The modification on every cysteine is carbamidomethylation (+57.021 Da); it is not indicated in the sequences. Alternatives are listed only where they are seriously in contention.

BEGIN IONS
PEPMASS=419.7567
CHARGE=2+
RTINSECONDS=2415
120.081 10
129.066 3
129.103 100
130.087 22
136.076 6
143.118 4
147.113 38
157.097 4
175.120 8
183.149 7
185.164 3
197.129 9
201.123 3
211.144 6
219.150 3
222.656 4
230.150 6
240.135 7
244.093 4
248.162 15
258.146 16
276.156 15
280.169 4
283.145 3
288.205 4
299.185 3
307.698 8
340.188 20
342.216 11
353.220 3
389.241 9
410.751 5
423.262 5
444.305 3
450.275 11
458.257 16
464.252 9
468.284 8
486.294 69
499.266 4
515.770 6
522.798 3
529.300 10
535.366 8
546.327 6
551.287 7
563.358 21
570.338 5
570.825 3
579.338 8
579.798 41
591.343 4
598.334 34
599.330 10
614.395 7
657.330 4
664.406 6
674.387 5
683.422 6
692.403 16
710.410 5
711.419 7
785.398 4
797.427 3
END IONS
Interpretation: [Gln->pyro-Glu]-QLKPLEK (99%)
Mods: cyclisation to pyroglutamate on the N-terminus
Molecular formula: C39H67N9O11
Precursor mass error: +3.4 ppm
Intensity explained: 57%
Cleavages seen: 5 of 6
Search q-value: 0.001
Residues whose order the peaks leave open: Q1-L2
Assignments:
147.11  y1
276.16  y2
389.24  y3
486.29  y4
614.40  y5
307.70  y5 2+
353.22  b3
450.28  b4
563.36  b5
692.40  b6
129.10  y1-H2O
130.09  y1-NH3
258.15  y2-H2O
468.28  y4-H2O
299.19  y5-NH3 2+
546.33  b5-NH3
674.39  b6-H2O
197.13  a2
535.37  a5
664.41  a6
410.75  p-H2O 2+
340.19  int PLE

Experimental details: The protein sample was treated with trypsin for digestion. Which instrument and fragmentation? Orbitrap Fusion Lumos and HCD.